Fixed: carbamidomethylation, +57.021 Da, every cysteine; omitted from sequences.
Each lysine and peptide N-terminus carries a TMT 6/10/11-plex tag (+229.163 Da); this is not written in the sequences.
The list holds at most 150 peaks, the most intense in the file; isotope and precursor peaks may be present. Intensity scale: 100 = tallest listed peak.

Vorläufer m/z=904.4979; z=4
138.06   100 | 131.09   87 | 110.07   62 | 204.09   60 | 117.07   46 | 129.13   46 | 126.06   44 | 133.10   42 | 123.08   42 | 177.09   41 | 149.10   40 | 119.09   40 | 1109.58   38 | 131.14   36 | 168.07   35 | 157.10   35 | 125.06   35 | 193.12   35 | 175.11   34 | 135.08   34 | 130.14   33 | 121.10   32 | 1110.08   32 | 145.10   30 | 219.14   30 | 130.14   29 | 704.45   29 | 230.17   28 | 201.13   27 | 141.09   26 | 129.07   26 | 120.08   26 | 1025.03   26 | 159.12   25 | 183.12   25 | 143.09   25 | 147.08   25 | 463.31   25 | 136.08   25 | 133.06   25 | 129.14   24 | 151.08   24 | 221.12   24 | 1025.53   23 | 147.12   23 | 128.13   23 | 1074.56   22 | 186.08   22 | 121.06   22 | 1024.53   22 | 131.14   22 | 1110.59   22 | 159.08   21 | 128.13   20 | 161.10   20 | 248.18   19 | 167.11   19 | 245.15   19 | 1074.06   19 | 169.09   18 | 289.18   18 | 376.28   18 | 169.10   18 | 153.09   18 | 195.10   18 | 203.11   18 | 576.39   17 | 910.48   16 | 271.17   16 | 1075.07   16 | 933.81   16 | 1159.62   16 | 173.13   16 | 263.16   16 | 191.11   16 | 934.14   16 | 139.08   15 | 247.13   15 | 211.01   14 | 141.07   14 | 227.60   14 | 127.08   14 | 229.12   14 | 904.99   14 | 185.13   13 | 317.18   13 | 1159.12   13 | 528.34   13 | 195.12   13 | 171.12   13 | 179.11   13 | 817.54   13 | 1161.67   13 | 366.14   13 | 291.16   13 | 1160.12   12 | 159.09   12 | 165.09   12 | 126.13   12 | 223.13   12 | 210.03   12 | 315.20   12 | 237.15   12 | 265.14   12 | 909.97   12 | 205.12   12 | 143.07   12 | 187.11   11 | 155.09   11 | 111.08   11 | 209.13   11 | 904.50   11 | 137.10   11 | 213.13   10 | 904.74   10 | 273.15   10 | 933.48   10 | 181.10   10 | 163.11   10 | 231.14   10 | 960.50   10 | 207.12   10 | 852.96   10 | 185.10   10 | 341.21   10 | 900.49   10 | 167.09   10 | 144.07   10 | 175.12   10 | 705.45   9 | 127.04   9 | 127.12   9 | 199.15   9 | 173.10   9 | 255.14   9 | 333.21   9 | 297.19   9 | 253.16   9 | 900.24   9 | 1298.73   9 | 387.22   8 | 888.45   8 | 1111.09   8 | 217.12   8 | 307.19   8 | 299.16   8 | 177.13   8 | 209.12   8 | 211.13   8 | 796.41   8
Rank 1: DAEATYLARIEELNTQVAVHSEQIQISK
Estimated probability: 0.90
Competing matches: none
Molecular formula: C152[13C]8H262N40[15N]2O52; Calculated monoisotopic mass: 3613.9357 Da; Bond coverage: 14 of 27; Protein match: Keratin, type I cytoskeletal 19 (Krt19, P19001); Protein positions: 269-296; Neutral mass: 3613.962 Da; Residues the ladder does not order: D1-E12, S21-Q23
Assignments: 110.07 = H immonium | 126.13 = reporter | 127.12 = reporter | 128.13 = reporter | 128.13 = reporter | 129.13 = reporter | 129.14 = reporter | 130.14 = reporter | 130.14 = reporter | 131.14 = reporter | 131.14 = reporter | 136.08 = Y immonium | 230.17 = tag ion | 376.28 = y1 | 463.31 = y2 | 576.39 = y3 | 704.45 = y4 | 705.45 = y4 M+1 | 796.41 = b12^2 | 817.54 = y5 | 852.96 = b13^2 | 900.24 = prec-NH3^4 | 900.49 = prec-NH3^4 M+1 | 904.50 = prec^4 | 904.74 = prec^4 M+1 | 904.99 = prec^4 M+2 | 909.97 = b14^2 | 910.48 = b14^2 M+1 | 933.48 = b23^3 | 933.81 = b23^3 M+1 | 934.14 = b23^3 M+2 | 960.50 = b15^2 | 1024.53 = b16^2 | 1025.03 = b16^2 M+1 | 1025.53 = b16^2 M+2 | 1074.06 = b17^2 | 1074.56 = b17^2 M+1 | 1075.07 = b17^2 M+2 | 1109.58 = b18^2 | 1110.08 = b18^2 M+1 | 1110.59 = b18^2 M+2 | 1111.09 = b18^2 M+3 | 1159.12 = b19^2 | 1159.62 = b19^2 M+1 | 1160.12 = b19^2 M+2 | 1161.67 = y8 | 1298.73 = y9

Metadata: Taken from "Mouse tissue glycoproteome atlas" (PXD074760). In terms of species, the sample is from Mus musculus. Sample conditions: strain: C57BL/6N; material: small intestine; extract: glycopeptide enriched (ZIC-HILIC); sex: 5 male and 5 female mice plus pooled reference in one TMT set. Cleaved with trypsin. MS instrument: Orbitrap Exploris 240 | fragmentation: HCD.